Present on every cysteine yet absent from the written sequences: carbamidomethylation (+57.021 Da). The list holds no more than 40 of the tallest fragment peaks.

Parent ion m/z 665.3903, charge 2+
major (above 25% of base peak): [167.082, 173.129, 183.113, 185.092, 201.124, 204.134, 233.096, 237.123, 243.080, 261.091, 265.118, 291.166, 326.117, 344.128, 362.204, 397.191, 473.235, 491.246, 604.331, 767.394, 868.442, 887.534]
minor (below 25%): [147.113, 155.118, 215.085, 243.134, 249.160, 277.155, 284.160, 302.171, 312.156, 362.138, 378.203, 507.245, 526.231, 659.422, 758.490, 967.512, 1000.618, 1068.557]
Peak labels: 147.113 = y1 +K, 659.422 = y6, 758.490 = y7 +V, 887.534 = y8 +E, 1000.618 = y9 +L, 201.124 = b2 +VT, 183.113 = b2-H2O, 312.156 = b3-H2O, 173.129 = a2, 302.171 = a3
Top hit: VTELEVALRTAK
Est. probability: 99%
PTMs: none
Molecular formula: C58H104N16O19
Theoretical neutral mass: 1328.7664 Da
Precursor error: -0.2 ppm
Intensity explained: 17%
Bond coverage: 6 of 11
Organism: Equus caballus
Likely interfering peptide: EMTVTYIEASGK/2 at m/z 664.82, with 204.134 = y2, 261.091 = b2, 291.166 = y3, 362.138 = b3, 362.204 = y4, 491.246 = y5, 604.331 = y6, 767.394 = y7, 868.442 = y8, 967.512 = y9, 1068.557 = y10

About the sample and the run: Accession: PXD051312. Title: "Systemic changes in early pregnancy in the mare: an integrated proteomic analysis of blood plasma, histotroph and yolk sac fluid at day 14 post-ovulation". Taxon: Equus caballus. Proteolytic enzyme: trypsin. Acquired with HCD fragmentation.